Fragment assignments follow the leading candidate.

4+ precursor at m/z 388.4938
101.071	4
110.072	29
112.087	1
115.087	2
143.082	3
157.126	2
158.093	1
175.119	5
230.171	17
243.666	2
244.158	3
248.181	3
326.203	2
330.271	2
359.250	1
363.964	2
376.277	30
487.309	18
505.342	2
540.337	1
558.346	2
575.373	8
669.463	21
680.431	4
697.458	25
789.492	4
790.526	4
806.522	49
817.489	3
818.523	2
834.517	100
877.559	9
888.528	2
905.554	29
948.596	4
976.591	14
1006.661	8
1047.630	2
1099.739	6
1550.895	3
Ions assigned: 376.277 (y1 +K[TMT6plex]) | 575.373 (y3 +AQ) | 697.458 (b4) | 834.517 (b5 +H) | 905.554 (b6 +A) | 976.591 (b7 +A) | 326.203 (b7(3+)) | 1047.630 (b8 +A) | 359.250 (y1-NH3) | 487.309 (y2-NH3) | 558.346 (y3-NH3) | 680.431 (b4-NH3) | 817.489 (b5-NH3) | 888.528 (b6-NH3) | 669.463 (a4) | 806.522 (a5) | 877.559 (a6) | 948.596 (a7) | 115.087 (int(AA-CO)) | 143.082 (int(AA)) | 101.071 (imm. Q) | 110.072 (imm. H) | 112.087 (imm. R-NH3) | 230.171 (tag ion)
First choice: [TMT6plex]-RTPLHAAAQK[TMT6plex] (confident)
Modified residues: a TMT 6/10/11-plex tag on the N-terminus and a TMT 6/10/11-plex tag on K10
Precursor mass error: +0.2 ppm
Explained intensity: 89%
Source protein: Histone-lysine N-methyltransferase EHMT2 (EHMT2, Q96KQ7)
Position in protein: 686-695
Species: Homo sapiens

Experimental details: The sample was obtained from Homo sapiens. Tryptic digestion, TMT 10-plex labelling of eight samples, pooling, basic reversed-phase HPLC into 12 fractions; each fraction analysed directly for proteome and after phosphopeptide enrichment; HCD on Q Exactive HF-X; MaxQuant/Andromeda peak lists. Conditions of this sample: strain: iPSC line with NKX2-1 GFP and SFTPC tdTomato reporters; material: iPSC-derived alveolar epithelial type 2 cells; genotype: doxycycline-inducible KRAS G12D in AAVS1; extract: whole proteome; tmt mix: doxycycline vs vehicle. Enzyme: trypsin. Acquisition was done on Q Exactive HF-X. Fragment peaks have been charge-reduced to 1+ wherever their charge could be determined.